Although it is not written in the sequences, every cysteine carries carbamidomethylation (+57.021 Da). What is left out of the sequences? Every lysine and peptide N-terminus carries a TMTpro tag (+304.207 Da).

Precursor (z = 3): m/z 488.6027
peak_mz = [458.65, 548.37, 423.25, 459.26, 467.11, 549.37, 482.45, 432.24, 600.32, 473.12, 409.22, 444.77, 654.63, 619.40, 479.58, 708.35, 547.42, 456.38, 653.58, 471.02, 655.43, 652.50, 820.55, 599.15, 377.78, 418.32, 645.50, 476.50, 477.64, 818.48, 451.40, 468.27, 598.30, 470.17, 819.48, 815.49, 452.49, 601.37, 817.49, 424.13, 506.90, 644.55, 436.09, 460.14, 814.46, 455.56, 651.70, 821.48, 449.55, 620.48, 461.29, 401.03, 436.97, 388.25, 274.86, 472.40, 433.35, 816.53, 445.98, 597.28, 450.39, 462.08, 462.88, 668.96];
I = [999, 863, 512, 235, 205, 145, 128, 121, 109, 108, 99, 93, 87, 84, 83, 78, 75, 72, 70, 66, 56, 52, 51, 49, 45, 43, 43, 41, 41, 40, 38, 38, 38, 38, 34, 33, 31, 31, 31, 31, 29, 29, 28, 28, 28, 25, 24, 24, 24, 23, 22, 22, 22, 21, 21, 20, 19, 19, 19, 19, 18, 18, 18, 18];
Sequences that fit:
1) GGECHAPK, 0.90
Modified residues: only the fixed ones | Theoretical neutral mass: 1462.7848 Da | Precursor error: +1.0 ppm | Cleavages seen: 3 of 7 | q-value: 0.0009 | Protein: E3 ubiquitin-protein ligase RNF25 (RNF25, Q96BH1) | Residues: 357-364 | Organism: Homo sapiens | Measured neutral mass: 1462.786 Da | Residues whose order the peaks leave open: G1-C4, A6-P7
Ions assigned:
y1 451.40
y3 619.40
b4 708.35
b5^2 423.25
b6^2 or y5^2 458.65
y2 or b3 548.37
y3 iso1 620.48

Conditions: Organism: Homo sapiens. Retina punches were lysed in SDS/TEAB by bead beating and sonication, then S-Trap trypsin digested and TMTpro 16-plex labelled. The mixture was split into 20 online high-pH fractions, then run on low-pH 140-min RP LC on an Orbitrap Eclipse with SPS-MS3. Proteolysis: trypsin. Acquisition details: instrument Orbitrap Eclipse, fragmentation CID. Fragment tolerance: 0.5 m/z.